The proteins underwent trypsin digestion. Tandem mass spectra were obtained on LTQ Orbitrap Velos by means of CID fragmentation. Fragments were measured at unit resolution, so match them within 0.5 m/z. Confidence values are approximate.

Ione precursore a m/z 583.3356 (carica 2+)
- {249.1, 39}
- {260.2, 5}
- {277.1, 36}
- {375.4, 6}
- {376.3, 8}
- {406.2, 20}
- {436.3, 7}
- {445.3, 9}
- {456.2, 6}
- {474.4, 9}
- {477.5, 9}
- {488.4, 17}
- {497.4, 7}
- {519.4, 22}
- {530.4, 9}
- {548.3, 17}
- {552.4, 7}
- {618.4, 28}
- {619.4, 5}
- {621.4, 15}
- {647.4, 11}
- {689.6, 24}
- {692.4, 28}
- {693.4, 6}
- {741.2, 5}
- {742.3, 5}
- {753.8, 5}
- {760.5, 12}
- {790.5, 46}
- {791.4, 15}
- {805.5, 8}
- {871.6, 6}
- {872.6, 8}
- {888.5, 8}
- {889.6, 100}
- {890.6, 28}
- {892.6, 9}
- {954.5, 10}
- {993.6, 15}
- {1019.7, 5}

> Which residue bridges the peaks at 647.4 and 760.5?
With a residue mass of 113.1, leucine or isoleucine (L/I) matches the gap of 113.1.

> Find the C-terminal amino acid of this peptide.
The residue is lysine (K).

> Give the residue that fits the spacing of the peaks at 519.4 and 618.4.
The match is valine (V): gap 99.0, residue mass 99.1.

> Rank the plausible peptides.
1. YIVTAVLMQK [99%]

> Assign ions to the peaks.
mz,ion
249.1,a2
260.2,b2-17
277.1,b2
376.3,b3
406.2,y3
436.3,y8-18^2+
445.3,y8^2+
477.5,b4
519.4,y4
530.4,b5-18
548.3,b5
618.4,y5
647.4,b6
689.6,y6
760.5,b7
790.5,y7
791.4,y7 iso1
871.6,y8-18
872.6,y8-17
889.6,y8
890.6,y8 iso1
1019.7,b9